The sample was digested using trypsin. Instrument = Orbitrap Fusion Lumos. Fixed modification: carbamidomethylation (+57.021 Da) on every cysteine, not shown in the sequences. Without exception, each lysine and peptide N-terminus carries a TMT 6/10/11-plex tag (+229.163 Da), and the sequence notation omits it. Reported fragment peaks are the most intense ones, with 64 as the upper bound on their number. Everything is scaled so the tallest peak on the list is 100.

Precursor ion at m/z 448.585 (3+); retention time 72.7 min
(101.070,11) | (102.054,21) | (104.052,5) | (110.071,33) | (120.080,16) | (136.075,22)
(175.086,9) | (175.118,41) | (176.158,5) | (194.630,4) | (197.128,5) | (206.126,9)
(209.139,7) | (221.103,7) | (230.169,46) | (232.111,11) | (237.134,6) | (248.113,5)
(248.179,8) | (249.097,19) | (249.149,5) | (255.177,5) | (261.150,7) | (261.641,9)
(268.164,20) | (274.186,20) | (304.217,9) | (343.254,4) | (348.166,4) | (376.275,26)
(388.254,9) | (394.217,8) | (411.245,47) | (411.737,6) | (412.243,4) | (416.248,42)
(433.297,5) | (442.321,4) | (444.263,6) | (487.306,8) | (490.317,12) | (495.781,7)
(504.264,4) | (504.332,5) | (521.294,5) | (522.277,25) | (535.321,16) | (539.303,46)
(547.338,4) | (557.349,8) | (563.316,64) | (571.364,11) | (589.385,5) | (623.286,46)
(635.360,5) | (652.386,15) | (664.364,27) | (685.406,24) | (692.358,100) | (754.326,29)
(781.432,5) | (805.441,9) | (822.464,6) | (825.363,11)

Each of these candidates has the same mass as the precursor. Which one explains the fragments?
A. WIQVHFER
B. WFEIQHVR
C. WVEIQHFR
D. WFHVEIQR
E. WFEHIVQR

B: WFEIQHVR.

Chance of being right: 99%
What each peak is:
m/z 101.070: imm Q
m/z 102.054: imm E
m/z 110.071: imm H
m/z 120.080: imm F
m/z 175.118: y1
m/z 206.126: y3^2
m/z 209.139: internal HV-28
m/z 230.169: tag ion
m/z 237.134: internal HV
m/z 261.150: y6^3
m/z 261.641: y4-17^2
m/z 274.186: y2
m/z 388.254: a1
m/z 394.217: y3-17
m/z 411.245: y3
m/z 416.248: b1
m/z 521.294: y4-18
m/z 522.277: y4-17
m/z 535.321: a2
m/z 539.303: y4
m/z 563.316: b2
m/z 635.360: y5-17
m/z 652.386: y5
m/z 664.364: a3
m/z 692.358: b3
m/z 781.432: y6
m/z 805.441: b4